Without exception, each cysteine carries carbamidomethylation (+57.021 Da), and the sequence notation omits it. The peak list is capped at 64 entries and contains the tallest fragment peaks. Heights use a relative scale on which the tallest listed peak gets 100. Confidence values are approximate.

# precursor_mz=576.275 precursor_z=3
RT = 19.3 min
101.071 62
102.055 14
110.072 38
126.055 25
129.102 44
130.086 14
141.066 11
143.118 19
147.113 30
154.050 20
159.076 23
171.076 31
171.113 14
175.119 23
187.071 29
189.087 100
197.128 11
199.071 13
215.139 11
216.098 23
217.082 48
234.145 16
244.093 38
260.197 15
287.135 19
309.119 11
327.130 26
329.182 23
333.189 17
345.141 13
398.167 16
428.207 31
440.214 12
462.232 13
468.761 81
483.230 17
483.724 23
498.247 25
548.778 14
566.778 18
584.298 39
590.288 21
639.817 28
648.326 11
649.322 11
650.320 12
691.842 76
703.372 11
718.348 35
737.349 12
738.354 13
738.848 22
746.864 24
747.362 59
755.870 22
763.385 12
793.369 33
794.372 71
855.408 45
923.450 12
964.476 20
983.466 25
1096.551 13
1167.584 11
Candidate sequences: {"SEQSQALQHQQETGR": "very high"}
Modifications: none | Chemical formula: C68H111N25O28 | Calculated monoisotopic mass: 1725.8030 Da | Protein: Envoplakin (EVPL, Q92817) | Residues whose order the peaks leave open: S1-E2, T13-G14
Fragment ions: a2 (189.087) | y12++ (691.842) | immonium Q (101.071) | y13-NH3++ (747.362) | b2 (217.082) | y7 (855.408) | y10++ (584.298) | immonium H (110.072) | y6 (718.348) | y7++ (428.207) | y11-NH3++ (639.817) | b3-H2O (327.130) | y8 (983.466) | y13-H2O++ (746.864) | int QS (216.098) | y8-NH3++ (483.724) | int TG (159.076) | y1 (175.119) | y13++ (755.870) | y5 (590.288) | y5-NH3++ (287.135) | y8-H2O++ (483.230) | y3 (333.189) | y9++ (548.778) | immonium E (102.055) | y9 (1096.551) | b3 (345.141) | y4 (462.232) | b2-H2O (199.071) | y11++ (648.326) | y10 (1167.584) | int TG-H2O (141.066)

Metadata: Organism: Homo sapiens. The sample: material: saliva; clinical group: healthy; fraction: 1. Tandem mass spectra were obtained by HCD.